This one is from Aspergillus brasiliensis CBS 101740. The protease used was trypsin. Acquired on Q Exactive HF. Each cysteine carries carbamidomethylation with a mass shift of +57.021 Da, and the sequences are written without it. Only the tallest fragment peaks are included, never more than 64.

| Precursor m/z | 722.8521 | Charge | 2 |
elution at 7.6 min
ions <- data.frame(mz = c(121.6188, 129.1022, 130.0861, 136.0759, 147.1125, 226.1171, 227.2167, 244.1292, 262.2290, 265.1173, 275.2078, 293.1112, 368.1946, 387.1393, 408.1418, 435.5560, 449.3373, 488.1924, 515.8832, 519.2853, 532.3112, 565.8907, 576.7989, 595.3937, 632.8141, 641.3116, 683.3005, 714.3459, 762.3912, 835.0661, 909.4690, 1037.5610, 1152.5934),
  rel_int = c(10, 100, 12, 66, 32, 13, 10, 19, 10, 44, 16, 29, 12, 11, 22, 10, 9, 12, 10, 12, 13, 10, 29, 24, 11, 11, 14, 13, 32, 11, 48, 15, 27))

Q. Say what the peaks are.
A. y1-18 at 129.1022 | y1-17 at 130.0861 | Imm-Y at 136.0759 | y1 at 147.1125 | int(DK) at 244.1292 | a2 at 265.1173 | y2 at 275.2078 | b2 at 293.1112 | b3 at 408.1418 | y8^2 at 519.2853 | y4 at 532.3112 | y9^2 at 576.7989 | y10-17^2 at 632.8141 | y10^2 at 641.3116 | b5 at 683.3005 | precursor-17^2 at 714.3459 | y6 at 762.3912 | y7 at 909.4690 | y8 at 1037.5610 | y9 at 1152.5934

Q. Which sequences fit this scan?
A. YEDKFTEQEKK (very strong, 99%)

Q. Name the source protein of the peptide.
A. Uncharacterized protein (ASPBRDRAFT_193969, A0A1L9UUE7), residues 1041 to 1051.

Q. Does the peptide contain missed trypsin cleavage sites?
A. Missed cleavage count: 2; located after K4 and K10.

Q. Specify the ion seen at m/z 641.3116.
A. Identity of m/z 641.3116: y10^2 - the last 10 residues (EDKFTEQEKK), charge 2+.